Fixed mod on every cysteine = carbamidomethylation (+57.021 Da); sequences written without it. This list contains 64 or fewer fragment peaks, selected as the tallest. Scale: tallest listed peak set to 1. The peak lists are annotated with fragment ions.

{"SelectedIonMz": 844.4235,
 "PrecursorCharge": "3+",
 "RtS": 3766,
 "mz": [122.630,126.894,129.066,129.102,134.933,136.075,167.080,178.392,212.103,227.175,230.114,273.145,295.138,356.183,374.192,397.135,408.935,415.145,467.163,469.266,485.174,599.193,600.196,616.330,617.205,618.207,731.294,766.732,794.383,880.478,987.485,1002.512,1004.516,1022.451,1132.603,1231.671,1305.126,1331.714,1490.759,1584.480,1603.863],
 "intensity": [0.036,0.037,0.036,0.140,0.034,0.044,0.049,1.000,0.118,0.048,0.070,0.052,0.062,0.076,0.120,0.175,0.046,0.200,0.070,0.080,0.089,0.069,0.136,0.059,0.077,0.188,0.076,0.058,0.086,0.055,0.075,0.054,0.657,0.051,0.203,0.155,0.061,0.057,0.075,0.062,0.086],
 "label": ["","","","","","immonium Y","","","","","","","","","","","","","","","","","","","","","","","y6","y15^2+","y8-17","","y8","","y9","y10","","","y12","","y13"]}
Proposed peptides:
* TDPNTNEGVLCVVKPLNYEVNR: 0.90
Elemental formula: C108H175N31O37S | Monoisotopic mass: 2530.2486 Da | Precursor error: +0.0 ppm | Intensity explained: 29% | Cleavages seen: 7 of 21 | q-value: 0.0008 | Species: Homo sapiens | Peptide ends: one end was not made by the enzyme

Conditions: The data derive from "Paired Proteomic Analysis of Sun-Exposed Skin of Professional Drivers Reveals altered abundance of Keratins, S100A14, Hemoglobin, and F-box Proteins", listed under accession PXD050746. The sample derives from Homo sapiens. Conditions of this sample: material: facial skin (microdermabrasion sample). Protease used: trypsin. These are HCD spectra acquired on Orbitrap Fusion Lumos.